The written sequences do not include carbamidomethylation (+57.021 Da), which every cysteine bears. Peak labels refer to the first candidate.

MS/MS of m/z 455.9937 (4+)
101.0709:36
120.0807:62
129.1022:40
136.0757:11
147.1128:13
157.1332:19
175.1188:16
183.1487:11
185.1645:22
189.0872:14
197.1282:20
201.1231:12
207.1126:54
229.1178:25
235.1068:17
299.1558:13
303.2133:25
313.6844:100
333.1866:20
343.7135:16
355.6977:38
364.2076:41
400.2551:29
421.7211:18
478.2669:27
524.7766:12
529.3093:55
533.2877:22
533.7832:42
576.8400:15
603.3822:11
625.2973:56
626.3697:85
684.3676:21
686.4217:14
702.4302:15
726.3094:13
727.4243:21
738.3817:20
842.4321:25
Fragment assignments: y1 +R at 175.1188 | y2 +K at 303.2133 | y4 +PE at 529.3093 | y5 2+ +P at 313.6844 | y6 2+ +T at 364.2076 | y7 +D at 842.4321 | y7 2+ at 421.7211 | y8 2+ +L at 478.2669 | b2 +SF at 235.1068 | b5 +KDF at 625.2973 | b6 +L at 738.3817 | y6-NH3 2+ at 355.6977 | y9-H2O 2+ at 533.2877 | y9-NH3 2+ at 533.7832 | a2 at 207.1126 | int. LD-CO at 201.1231 | int. LD at 229.1178 | Q immonium at 101.0709 | F immonium at 120.0807
Assignment: SFKDFLQLDTPPEKR
P(correct): 0.99
Elemental formula: C83H129N21O25
Calculated mass: 1819.9468 Da
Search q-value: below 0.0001
From protein: DNA-directed RNA polymerase subunit beta (rpoB, A0A4Q5HJ40)
Residues: 31-45
Neutral mass: 1819.946 Da
Order not fixed by the main ion series: S1-F2, K3-F5, P12-E13

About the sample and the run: For digestion, trypsin was used. Data were collected with HCD fragmentation on Orbitrap Exploris 480.